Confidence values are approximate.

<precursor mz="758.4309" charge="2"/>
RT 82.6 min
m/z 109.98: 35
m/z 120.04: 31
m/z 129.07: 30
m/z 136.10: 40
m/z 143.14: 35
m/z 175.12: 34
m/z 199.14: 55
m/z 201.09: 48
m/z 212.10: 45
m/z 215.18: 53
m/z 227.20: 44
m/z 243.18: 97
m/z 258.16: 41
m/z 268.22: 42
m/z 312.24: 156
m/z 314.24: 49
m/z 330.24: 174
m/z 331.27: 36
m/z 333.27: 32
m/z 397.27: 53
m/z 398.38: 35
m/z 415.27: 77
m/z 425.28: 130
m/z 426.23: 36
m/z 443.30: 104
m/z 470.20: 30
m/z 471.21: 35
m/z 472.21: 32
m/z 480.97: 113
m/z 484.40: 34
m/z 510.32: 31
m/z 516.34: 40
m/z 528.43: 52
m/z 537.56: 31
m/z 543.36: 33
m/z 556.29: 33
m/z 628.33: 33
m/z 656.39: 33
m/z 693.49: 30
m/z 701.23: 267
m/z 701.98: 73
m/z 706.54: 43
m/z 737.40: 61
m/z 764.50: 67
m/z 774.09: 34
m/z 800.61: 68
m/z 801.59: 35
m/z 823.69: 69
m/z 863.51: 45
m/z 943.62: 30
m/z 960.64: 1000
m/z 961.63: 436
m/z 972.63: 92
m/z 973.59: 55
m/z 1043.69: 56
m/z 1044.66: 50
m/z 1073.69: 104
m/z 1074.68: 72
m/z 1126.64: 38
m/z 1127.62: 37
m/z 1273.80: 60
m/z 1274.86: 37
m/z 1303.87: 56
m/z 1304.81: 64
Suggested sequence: LESLLPVAQNYLR
Match probability: 0.99
Mods: none
Molecular formula: C69H114N18O20
Monoisotopic mass: 1514.8457 Da
Precursor error: +1.0 ppm
Backbone bonds with an ion: 8 of 12
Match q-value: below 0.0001
Protein: Uncharacterized protein (TGME49_267090, S8GGK0)
Precursor neutral mass: 1514.847 Da
Peak identities: imm Y = 136.10, y1 = 175.12, a2 = 215.18, b2 = 243.18, b3-18 = 312.24, b3 = 330.24, a4 = 415.27, b4-18 = 425.28, b4-18 13C = 426.23, b4 = 443.30, y8^2 = 480.97, a5 = 528.43, y9^2 = 537.56, b5 = 556.29, y5 = 693.49, y6 = 764.50, b8 = 823.69, y7 = 863.51, y8-17 = 943.62, y8 = 960.64, y8 13C = 961.63, y9 = 1073.69, y9 13C = 1074.68, y11 = 1273.80, y11 13C = 1274.86

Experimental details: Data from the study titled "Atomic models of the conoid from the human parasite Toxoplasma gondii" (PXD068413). The sample was sourced from Toxoplasma gondii. Peptides were produced with trypsin as the protease. Instrument: Orbitrap Eclipse. Low-resolution MS/MS; allow 0.5 m/z on fragment masses.